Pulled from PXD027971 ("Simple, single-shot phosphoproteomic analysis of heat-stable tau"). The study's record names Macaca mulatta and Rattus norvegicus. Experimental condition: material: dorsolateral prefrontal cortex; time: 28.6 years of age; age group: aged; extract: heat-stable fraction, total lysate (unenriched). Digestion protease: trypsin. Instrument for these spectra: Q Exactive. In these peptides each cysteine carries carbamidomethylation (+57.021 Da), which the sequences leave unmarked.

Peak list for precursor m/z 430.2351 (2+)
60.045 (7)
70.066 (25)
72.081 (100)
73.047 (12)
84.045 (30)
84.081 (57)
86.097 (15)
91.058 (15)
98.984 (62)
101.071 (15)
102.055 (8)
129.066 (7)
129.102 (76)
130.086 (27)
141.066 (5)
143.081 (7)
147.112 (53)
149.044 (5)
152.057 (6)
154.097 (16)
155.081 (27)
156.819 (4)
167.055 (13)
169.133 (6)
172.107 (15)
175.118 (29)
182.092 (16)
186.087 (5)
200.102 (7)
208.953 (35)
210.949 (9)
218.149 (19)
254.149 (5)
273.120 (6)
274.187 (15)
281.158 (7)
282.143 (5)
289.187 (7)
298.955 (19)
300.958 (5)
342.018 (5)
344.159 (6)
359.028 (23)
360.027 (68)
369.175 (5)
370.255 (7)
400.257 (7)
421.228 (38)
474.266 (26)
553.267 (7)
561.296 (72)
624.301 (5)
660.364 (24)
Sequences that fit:
- QAVSGQAAK (99%)
Formula: C35H62N12O13
Precursor error: -0.3 ppm
Bond coverage: 6 of 8
From protein: Microtubule associated protein 6 (MAP6, A0A5F8AFI8)
Position in protein: 402-410
Taxon: Macaca mulatta
Order not fixed by the main ion series: Q1-A2, G5-Q6
Peak identities: imm. S 60.05; imm. V 72.08; imm. Q-NH3 84.05; imm. K-NH3 84.08; a1 101.07; y1-H2O 129.10; y1-NH3 130.09; internal-AA 143.08; y1 147.11; a2 172.11; b2-H2O 182.09; internal-GQ 186.09; b2 200.10; y2 218.15; internal-SGQ 273.12; b3-NH3 282.14; y3 289.19; b4-NH3 369.18; precursor-H2O 2+ 421.23; y5 474.27; b6-H2O 553.27; y6 561.30; b7-H2O 624.30; y7 660.36